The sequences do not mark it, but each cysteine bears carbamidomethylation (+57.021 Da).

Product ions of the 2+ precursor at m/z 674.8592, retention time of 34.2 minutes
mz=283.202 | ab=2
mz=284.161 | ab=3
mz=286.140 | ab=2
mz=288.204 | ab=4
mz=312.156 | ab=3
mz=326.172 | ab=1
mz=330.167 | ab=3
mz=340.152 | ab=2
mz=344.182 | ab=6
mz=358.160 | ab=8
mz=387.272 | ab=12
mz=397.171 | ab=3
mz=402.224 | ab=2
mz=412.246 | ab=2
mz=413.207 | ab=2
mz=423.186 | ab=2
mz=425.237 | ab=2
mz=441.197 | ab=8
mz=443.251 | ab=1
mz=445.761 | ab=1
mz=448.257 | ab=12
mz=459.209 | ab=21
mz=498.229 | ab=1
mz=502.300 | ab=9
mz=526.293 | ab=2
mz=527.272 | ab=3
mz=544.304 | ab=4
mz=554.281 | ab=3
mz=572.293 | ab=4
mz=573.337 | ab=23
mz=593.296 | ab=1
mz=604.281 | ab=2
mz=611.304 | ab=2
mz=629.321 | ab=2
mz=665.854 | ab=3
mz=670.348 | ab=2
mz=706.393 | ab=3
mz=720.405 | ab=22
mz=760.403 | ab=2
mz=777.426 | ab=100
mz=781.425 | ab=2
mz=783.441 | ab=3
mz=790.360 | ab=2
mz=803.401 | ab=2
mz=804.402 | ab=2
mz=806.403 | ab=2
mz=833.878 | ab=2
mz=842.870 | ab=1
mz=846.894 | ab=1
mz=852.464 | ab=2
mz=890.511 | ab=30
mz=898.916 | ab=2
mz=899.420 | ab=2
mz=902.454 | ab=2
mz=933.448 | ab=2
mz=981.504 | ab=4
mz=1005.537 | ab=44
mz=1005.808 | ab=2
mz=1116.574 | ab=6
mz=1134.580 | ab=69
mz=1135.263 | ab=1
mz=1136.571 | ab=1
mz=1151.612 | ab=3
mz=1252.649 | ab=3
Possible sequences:
- TLEDLGFADVLR, probability 0.99
Mods: none; Calculated monoisotopic mass: 1347.7034 Da; From protein: Endonuclease MutS2 (mutS2, Q1D4Q8); Protein positions: 9-20; Order not shown by the fragments: T1-L2, L11-R12
Ion assignments:
internal DLG 286.14
y2 288.20
b3-H2O 326.17
internal LED-H2O 340.15
b3 344.18
internal LED 358.16
y3 387.27
b4-H2O 441.20
y8++ 445.76
b4 459.21
y4 502.30
b5-H2O 554.28
b5 572.29
y5 573.34
b6-H2O 611.30
prec-H2O++ 665.85
y6 720.41
y7-NH3 760.40
y7 777.43
y8 890.51
y9 1005.54
y10-H2O 1116.57
y10 1134.58

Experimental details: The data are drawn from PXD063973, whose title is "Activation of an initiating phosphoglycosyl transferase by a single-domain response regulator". Source species: Myxococcus xanthus DK 1622. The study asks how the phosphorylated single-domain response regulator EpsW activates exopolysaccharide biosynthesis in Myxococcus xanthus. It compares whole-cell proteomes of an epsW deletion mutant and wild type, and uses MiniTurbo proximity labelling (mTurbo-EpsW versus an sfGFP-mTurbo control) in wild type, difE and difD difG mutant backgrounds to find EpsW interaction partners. The sample: strain: DK1622 background; material: cells. The digest was prepared with trypsin. These are HCD spectra acquired on Orbitrap Exploris 480.